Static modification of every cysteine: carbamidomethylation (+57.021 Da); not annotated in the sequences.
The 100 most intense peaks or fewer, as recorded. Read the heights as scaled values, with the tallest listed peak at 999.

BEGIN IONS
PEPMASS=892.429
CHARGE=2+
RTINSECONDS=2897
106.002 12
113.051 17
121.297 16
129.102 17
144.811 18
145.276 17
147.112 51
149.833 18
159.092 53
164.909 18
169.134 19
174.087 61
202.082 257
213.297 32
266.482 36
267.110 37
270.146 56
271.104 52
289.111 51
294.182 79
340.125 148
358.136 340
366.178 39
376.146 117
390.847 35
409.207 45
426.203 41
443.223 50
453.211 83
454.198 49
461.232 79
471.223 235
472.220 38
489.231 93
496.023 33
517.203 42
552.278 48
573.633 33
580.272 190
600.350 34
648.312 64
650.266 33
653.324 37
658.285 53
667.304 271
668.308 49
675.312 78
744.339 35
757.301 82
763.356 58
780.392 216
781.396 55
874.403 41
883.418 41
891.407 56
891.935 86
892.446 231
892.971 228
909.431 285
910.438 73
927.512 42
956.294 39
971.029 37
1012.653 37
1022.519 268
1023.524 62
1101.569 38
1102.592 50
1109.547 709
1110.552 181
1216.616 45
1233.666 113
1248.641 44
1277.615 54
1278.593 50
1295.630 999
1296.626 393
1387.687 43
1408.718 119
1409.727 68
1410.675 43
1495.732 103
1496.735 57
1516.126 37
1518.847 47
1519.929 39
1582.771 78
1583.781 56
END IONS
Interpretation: NSSSIWSLELSGNDFK
Conf.: near certain
Mods: none
Molecular formula: C78H118N20O28
Calculated mass: 1782.8424 Da
Cleavages seen: 13 of 15
Stretches of unproven order: N1-S2, G12-N13
Annotation:
129.102,y1-18
147.112,y1
159.092,immonium W
174.087,a2
202.082,b2
271.104,b3-18
289.111,b3
294.182,y2
358.136,b4-18
376.146,b4
409.207,y3
461.232,a5
471.223,b5-18
489.231,b5
580.272,y5
648.312,y11^2+
658.285,b6-17
667.304,y6
668.308,y6 13C
675.312,b6
744.339,b7-18
763.356,y7-17
780.392,y7
781.396,y7 13C
883.418,parent-18^2+
909.431,y8
910.438,y8 13C
1022.519,y9
1023.524,y9 13C
1109.547,y10
1110.552,y10 13C
1277.615,y11-18
1278.593,y11-17
1295.630,y11
1296.626,y11 13C
1408.718,y12
1409.727,y12 13C
1495.732,y13
1496.735,y13 13C
1582.771,y14
1583.781,y14 13C

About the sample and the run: Recorded for this sample: run type: standard. Frag. method: HCD. No biological sample was used; the peptides were synthesised.